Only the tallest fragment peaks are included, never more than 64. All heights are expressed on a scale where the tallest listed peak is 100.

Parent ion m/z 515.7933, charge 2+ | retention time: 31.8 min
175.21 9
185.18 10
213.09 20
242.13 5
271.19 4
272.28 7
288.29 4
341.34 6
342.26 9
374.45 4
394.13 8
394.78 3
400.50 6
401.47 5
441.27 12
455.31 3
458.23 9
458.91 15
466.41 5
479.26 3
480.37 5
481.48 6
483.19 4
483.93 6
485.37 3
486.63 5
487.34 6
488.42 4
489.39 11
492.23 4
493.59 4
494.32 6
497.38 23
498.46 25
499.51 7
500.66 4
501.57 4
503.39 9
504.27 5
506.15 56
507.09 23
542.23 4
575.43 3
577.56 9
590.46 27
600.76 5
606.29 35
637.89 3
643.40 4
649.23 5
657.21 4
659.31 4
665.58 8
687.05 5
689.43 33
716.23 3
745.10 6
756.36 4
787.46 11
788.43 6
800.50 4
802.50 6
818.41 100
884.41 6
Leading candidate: VLEVTDVQK (confidence 99%)
Mods: none; Elemental formula: C45H79N11O16; Calculated monoisotopic mass: 1029.5706 Da; Precursor error: +1.4 ppm; Explained intensity: 37%; Backbone bonds with an ion: 7 of 8; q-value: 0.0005; Neutral mass: 1029.572 Da
Assigned peaks:
* 818.41 = y7
* 689.43 = y6
* 590.46 = y5
* 213.09 = b2
* 441.27 = b4
* 489.39 = y4
* 185.18 = a2
* 342.26 = b3
* 884.41 = b8
* 374.45 = y3
* 800.50 = y7-18
* 542.23 = b5
* 756.36 = b7

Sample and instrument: Source species: Magallana gigas. Experimental condition: material: gill mitochondria. Peptides were produced with trypsin as the protease. Fragmentation mode: CID. MS2 resolution: low (0.5 m/z tolerance).